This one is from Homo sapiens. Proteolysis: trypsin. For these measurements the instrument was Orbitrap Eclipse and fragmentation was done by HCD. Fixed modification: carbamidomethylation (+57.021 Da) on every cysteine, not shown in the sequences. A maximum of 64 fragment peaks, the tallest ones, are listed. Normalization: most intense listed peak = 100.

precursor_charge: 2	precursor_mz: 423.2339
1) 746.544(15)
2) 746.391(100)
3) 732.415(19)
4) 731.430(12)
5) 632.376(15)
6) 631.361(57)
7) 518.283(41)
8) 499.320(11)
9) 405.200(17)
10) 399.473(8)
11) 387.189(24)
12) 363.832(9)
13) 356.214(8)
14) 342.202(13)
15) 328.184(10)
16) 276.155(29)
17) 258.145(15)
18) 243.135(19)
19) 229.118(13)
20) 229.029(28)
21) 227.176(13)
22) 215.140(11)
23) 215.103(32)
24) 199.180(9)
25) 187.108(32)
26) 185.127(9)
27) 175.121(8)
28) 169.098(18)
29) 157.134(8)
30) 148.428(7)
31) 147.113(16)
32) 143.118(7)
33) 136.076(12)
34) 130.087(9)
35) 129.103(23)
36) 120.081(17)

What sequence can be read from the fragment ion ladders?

Charge 2+ and m/z 423.2339 put the neutral mass of the precursor at 844.453 Da.

y series, C-terminal end first, starting from the mass of water plus a proton (19.018):
y1 147.113: +128.095 = K
y2 276.155: +129.042 = E
y3 405.200: +129.045 = E
y4 518.283: +113.083 = L/I
y5 631.361: +113.078 = L/I
y6 746.391: +115.030 = D
Final y -> MH+: 99.07 = V

b series, N-terminal end first, starting from the mass of a proton (1.007):
b2 215.103: +214.096 = a gap that could be D + V
b3 328.184: +113.081 = L/I

Calculated mass 844.454 Da; matched peptide VDLLEEK. The masses do not tell L from I, so that choice is not read from the ladders.

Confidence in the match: high, 99%
Ion assignments: {"147.11": "y1", "276.16": "y2", "405.20": "y3", "518.28": "y4", "631.36": "y5", "746.39": "y6", "215.10": "b2", "328.18": "b3", "129.10": "y1-H2O", "130.09": "y1-NH3", "258.15": "y2-H2O", "387.19": "y3-H2O", "187.11": "a2", "199.18": "internal LL-CO", "215.14": "internal LE-CO", "227.18": "internal LL", "229.12": "internal DL", "243.14": "internal LE", "342.20": "internal DLL"}